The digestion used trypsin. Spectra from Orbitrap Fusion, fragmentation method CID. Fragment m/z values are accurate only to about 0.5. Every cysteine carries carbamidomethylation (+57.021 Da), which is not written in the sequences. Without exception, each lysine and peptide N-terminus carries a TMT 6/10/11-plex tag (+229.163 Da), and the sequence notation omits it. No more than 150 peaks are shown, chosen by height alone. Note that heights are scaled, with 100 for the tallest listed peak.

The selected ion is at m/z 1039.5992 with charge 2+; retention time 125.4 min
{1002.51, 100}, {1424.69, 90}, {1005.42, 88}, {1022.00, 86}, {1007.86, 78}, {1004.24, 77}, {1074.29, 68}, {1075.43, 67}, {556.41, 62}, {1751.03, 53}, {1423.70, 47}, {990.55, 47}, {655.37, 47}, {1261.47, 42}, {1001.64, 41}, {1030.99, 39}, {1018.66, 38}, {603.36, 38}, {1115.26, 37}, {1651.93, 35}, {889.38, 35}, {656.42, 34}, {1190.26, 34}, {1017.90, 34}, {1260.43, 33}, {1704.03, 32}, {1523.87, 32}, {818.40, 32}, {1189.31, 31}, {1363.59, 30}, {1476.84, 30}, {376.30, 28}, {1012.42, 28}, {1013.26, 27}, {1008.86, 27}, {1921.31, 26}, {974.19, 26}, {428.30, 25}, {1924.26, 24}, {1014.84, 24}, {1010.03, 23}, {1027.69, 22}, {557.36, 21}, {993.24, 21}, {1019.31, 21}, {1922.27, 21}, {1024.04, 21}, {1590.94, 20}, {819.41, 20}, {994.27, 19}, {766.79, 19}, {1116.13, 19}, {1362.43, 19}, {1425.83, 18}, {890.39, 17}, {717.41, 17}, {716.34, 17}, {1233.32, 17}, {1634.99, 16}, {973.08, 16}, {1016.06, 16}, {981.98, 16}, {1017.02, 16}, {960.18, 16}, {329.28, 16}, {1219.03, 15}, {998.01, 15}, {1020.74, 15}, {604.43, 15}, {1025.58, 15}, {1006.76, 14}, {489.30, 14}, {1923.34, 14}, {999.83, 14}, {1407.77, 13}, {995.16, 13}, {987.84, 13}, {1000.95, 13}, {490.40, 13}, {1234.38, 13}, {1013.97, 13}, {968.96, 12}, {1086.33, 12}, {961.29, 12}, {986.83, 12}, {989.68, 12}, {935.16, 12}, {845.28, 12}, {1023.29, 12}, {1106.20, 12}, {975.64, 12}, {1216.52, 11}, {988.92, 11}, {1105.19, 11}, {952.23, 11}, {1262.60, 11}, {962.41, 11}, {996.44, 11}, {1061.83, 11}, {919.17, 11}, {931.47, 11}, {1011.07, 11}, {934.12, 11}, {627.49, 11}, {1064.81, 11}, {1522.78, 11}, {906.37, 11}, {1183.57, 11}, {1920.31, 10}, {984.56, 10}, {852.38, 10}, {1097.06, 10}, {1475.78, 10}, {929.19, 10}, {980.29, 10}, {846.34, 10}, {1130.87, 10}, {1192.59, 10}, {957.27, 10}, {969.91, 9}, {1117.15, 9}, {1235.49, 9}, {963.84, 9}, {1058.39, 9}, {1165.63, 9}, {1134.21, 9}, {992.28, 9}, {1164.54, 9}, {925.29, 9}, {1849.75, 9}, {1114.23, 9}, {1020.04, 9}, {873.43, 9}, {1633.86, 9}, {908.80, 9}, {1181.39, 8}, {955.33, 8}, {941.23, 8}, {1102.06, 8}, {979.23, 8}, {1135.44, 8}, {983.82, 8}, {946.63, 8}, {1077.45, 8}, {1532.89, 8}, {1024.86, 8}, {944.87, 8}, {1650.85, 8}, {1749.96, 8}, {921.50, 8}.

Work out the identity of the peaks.
376.30 y1, 489.30 y2, 603.36 y3, 716.34 y4, 845.28 y5, 1074.29 y7, 1189.31 y8, 1260.43 y9, 1423.70 y10, 1522.78 y11, 1650.85 y12, 1749.96 y13, 329.28 b1, 428.30 b2, 556.41 b3, 655.37 b4, 818.40 b5, 889.38 b6, 1004.24 b7, 1362.43 b10, 1475.78 b11, 1216.52 b9-NH3, 1077.45 a8, 557.36 b3 13C, 604.43 y3 13C, 819.41 b5 13C, 890.39 b6 13C

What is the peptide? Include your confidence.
{"VVQVYADTQEINLK": 0.99}

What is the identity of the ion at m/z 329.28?
The signal at m/z 329.28 corresponds to b1, namely the first residue (V), charge 1+.

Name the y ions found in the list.
y1, y2, y3, y4, y5, y7, y8, y9, y10, y11, y12 and y13.

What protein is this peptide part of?
E3 ubiquitin-protein ligase TRIM33 (TRIM33, Q9UPN9), residues 1044 to 1057.

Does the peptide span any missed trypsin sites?
There are none.